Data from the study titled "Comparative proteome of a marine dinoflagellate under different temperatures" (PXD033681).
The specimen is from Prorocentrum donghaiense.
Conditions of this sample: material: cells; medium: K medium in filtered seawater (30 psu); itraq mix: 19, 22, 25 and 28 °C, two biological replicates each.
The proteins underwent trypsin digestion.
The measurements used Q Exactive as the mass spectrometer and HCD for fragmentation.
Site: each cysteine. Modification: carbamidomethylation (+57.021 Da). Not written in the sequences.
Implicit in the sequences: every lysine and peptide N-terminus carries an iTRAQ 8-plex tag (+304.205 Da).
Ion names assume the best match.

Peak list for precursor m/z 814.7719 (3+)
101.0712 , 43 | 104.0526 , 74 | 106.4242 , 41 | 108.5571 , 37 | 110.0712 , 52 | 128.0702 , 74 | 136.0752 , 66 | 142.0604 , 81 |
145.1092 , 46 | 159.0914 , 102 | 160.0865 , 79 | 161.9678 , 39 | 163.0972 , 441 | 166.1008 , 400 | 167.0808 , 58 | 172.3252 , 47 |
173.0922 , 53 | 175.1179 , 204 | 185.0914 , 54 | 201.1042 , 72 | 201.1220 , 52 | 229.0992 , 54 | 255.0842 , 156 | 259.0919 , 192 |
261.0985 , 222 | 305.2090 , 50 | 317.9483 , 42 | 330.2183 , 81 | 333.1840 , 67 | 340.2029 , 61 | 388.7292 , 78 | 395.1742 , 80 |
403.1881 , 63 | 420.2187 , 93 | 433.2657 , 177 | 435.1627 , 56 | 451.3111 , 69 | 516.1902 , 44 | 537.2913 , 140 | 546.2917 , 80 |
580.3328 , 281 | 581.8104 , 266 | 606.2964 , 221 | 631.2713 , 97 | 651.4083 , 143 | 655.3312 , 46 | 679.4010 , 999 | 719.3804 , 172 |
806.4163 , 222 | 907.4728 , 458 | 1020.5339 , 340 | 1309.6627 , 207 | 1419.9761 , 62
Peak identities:
ion	m/z
y1 +R	175.1179
y3 +GT	333.1840
y4 +S	420.2187
y5 +W	606.2964
y6 +L	719.3804
y7 +S	806.4163
y8 +T	907.4728
y9 +I	1020.5339
b1 +Q	433.2657
b2 +F	580.3328
b3 +V	679.4010
b9	1309.6627
y4-NH3	403.1881
a3	651.4083
int(TA)	173.0922
int(PM-CO)	201.1042
int(SL)	201.1220
int(PM)	229.0992
int(PMTTAE)	631.2713
imm(Q)	101.0712
imm(M)	104.0526
imm(W)	159.0914
cleaved tag	305.2090
Best candidate: QFVPMTTAEIITSLWSGTR
Est. probability: 99%
Modified residues: only the fixed ones
Error: +0.3 ppm
Share of listed intensity explained: 57%
Bonds covered: 12 of 18
Measured neutral mass: 2441.294 Da